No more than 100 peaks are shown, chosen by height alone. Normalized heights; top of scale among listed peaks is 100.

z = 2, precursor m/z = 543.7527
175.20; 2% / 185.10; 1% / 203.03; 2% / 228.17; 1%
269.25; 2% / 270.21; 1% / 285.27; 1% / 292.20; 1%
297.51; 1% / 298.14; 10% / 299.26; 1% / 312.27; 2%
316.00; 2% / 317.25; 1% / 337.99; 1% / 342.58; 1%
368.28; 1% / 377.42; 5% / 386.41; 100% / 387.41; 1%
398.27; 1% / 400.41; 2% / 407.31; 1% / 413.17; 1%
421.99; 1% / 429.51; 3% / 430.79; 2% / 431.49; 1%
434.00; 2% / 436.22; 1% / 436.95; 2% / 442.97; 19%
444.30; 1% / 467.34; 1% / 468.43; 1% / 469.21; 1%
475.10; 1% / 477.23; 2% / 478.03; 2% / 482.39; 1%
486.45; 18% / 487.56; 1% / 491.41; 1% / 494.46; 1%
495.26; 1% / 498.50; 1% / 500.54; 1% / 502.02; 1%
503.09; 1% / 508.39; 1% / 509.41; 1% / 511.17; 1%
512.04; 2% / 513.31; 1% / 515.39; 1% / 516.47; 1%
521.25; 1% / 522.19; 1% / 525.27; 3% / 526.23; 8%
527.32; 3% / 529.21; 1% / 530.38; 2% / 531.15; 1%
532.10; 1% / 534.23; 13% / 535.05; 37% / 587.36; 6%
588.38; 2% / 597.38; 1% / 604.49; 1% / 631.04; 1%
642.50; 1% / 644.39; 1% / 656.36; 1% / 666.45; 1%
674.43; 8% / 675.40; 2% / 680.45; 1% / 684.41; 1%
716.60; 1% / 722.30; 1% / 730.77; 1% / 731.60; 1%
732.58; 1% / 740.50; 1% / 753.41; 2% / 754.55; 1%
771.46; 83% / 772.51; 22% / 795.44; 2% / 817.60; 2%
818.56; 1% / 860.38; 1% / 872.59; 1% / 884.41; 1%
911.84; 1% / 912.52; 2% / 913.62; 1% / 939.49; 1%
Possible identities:
  DSLPSGSMHR [almost certain, 99%]
Modified residues: none
Molecular formula: C43H71N15O16S
Precursor error: -1.4 ppm
Explained intensity: 74%
Bonds covered: 7 of 9
From protein: DNA-binding protein (BatF92_21130, A0A0P0F5E1)
Location: 14-23
Precursor neutral mass: 1085.491 Da
Residues the ladder does not order: S7-H9
Explained peaks: y4 at 530.38, y5 at 587.36, y6 at 674.43, y7 at 771.46, y7++ at 386.41, y8++ at 442.97, y9++ at 486.45, b9 at 912.52, y7-H2O++ at 377.42, b3-H2O at 298.14, prec-H2O++ at 535.05, y5 13C at 588.38, y6 13C at 675.40, y7 13C at 772.51, b9 13C at 913.62

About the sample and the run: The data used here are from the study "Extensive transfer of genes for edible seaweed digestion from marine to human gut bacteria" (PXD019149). This one is from Bacteroides thetaiotaomicron. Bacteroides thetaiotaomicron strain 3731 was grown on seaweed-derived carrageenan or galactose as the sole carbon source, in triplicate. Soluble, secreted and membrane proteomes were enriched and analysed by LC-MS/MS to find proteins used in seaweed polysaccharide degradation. The sample: strain: 3731. The enzyme used for digestion was trypsin. For these measurements the instrument was LTQ Orbitrap Classic and fragmentation was done by CID. Fragment tolerance: 0.5 m/z.